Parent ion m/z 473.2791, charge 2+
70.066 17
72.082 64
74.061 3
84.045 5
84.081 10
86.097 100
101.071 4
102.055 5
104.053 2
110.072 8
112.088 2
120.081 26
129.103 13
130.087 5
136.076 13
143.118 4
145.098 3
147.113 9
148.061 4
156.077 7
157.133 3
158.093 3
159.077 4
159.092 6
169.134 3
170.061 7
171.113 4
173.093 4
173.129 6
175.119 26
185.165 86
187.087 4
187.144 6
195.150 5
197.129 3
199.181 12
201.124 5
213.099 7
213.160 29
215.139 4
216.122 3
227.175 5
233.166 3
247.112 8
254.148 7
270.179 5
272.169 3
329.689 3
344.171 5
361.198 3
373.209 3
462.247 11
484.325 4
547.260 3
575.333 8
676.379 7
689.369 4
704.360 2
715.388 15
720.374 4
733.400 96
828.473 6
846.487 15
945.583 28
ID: VLGTLTWR
Probability correct: 99%
Mods: none; Formula: C44H72N12O11; Monoisotopic mass: 944.5444 Da; Intensity explained: 67%; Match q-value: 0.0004; Species: Sordaria macrospora; Order not shown by the fragments: none
Marked peaks:
70.066 17 n/a
72.082 64 immonium V
74.061 3 immonium T
84.045 5 n/a
84.081 10 n/a
86.097 100 immonium L/I
101.071 4 n/a
102.055 5 n/a
104.053 2 n/a
110.072 8 n/a
112.088 2 immonium R-NH3
120.081 26 n/a
129.103 13 n/a
130.087 5 n/a
136.076 13 n/a
143.118 4 int. LG-CO
145.098 3 n/a
147.113 9 n/a
148.061 4 n/a
156.077 7 n/a
157.133 3 n/a
158.093 3 y1-NH3
159.077 4 int. GT
159.092 6 immonium W
169.134 3 n/a
170.061 7 n/a
171.113 4 int. LG
173.093 4 n/a
173.129 6 n/a
175.119 26 y1
185.165 86 a2
187.087 4 n/a
187.144 6 int. TL-CO
195.150 5 b2-H2O
197.129 3 int. TL-H2O
199.181 12 n/a
201.124 5 n/a
213.099 7 n/a
213.160 29 b2
215.139 4 int. TL
216.122 3 n/a
227.175 5 n/a
233.166 3 n/a
247.112 8 n/a
254.148 7 n/a
270.179 5 b3
272.169 3 n/a
329.689 3 y5-H2O 2+
344.171 5 y2-NH3
361.198 3 y2
373.209 3 int. GTLT
462.247 11 y3
484.325 4 n/a
547.260 3 n/a
575.333 8 y4
676.379 7 y5
689.369 4 n/a
704.360 2 n/a
715.388 15 y6-H2O
720.374 4 n/a
733.400 96 y6
828.473 6 y7-H2O
846.487 15 y7
945.583 28 n/a

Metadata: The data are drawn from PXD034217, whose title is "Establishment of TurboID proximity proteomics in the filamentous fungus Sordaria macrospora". Organism(s): Sordaria macrospora. Recorded for this sample: material: mycelium; medium: Sordaria Westergaard's medium with 50 nM biotin and 40 mg/L arginine; time: 4 days growth; treatment: biotin boost 10 µM, 30 min; extract: biotin affinity purification (Strep-Tactin). Enzyme: trypsin. Note that the instrument was Q Exactive HF. Fragment peaks have been charge-reduced to 1+ wherever their charge could be determined.